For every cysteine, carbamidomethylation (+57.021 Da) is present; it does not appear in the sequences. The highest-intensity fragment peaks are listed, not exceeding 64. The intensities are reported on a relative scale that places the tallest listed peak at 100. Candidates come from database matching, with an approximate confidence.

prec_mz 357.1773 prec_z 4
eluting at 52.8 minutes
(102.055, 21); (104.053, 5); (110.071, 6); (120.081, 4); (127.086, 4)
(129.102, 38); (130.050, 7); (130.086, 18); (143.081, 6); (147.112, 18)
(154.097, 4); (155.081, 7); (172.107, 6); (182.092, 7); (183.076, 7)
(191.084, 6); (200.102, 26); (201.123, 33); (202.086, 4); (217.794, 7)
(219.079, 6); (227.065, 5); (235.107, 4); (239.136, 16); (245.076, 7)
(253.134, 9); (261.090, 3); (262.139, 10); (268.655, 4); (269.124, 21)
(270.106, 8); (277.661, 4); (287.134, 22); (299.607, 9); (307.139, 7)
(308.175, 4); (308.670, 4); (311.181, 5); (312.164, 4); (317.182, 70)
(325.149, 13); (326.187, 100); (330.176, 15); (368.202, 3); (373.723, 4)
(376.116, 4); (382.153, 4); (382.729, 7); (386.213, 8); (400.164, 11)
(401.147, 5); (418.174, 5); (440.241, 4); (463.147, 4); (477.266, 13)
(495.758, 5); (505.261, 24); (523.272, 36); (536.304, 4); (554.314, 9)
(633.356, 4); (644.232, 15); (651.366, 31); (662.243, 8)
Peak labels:
102.055	Imm-E
104.053	Imm-M
110.071	Imm-H
127.086	PG-28 internal
129.102	y1-18
130.086	y1-17
147.112	y1
155.081	PG internal
172.107	a2
182.092	b2-18
183.076	b2-17
191.084	SM-28 internal
200.102	b2
217.794	y6^3+
219.079	SM internal
227.065	ED-18 internal
245.076	ED internal
261.090	ME internal
269.124	b3-18
270.106	b3-17
277.661	y5^2+
287.134	b3
311.181	PGR internal
326.187	y6^2+
368.202	PGRG internal
376.116	MED internal
382.729	y7^2+
400.164	b4-18
401.147	b4-17
418.174	b4
440.241	y8^2+
463.147	SMED internal
495.758	y9-18^2+
505.261	PGRGH internal
554.314	y5
644.232	b6-18
651.366	y6
662.243	b6
Proposed peptides:
1. QASMEDIPGRGHK (prob. 99%)
Modified residues: none; Theoretical neutral mass: 1424.6830 Da; Matched intensity: 62%; Cleavages seen: 8 of 12; Taxon: Homo sapiens; Observed mass: 1424.680 Da; Order not shown by the fragments: Q1-A2, G9-H12

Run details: Sample organism: Homo sapiens. Experimental condition: material: colorectal tissue, microdissected cells (FFPE); clinical group: normal mucosa. Enzymatic digestion was performed using trypsin. For these spectra the fragmentation method was HCD.